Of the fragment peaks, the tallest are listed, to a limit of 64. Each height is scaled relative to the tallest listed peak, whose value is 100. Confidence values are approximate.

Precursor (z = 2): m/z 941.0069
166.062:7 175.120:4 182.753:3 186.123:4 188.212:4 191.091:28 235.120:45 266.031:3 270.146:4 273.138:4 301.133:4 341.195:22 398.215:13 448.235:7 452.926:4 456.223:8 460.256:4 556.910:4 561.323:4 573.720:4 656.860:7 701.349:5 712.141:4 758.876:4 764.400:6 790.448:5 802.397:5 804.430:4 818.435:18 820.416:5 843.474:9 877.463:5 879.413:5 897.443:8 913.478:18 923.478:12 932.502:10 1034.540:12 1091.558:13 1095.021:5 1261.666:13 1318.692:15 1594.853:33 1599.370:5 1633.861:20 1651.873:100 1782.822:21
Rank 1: TKPHVNIGTIGH(cam)IDHGK, moderate, 70%
Observed mass: 1879.999 Da
Peak annotations: y15 1651.873 | int. PH 235.120 | y3 341.195 | y15-H2O 1633.861 | y12 1318.692 | y10 1091.558 | y9 1034.540 | precursor-NH3++ 932.502 | y4 456.223 | b12++ 656.860 | int. PHVN 448.235 | y7 820.416 | y7-H2O 802.397 | b7 790.448 | y2-H2O 186.123

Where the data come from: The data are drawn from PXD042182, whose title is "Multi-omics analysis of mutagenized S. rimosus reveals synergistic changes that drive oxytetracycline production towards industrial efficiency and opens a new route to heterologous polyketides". Sample from Streptomyces rimosus subsp. rimosus. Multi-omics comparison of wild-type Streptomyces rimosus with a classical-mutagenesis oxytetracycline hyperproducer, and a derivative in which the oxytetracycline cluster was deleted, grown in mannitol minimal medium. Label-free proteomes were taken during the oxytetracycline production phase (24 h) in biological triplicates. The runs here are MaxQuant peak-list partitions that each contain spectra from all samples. Sample conditions: material: cells. The peptides come from proteins digested with trypsin. The experiment used Q Exactive HF as its mass spectrometer. The peak lists were processed by MaxQuant, which moves fragments of known charge to their 1+ m/z.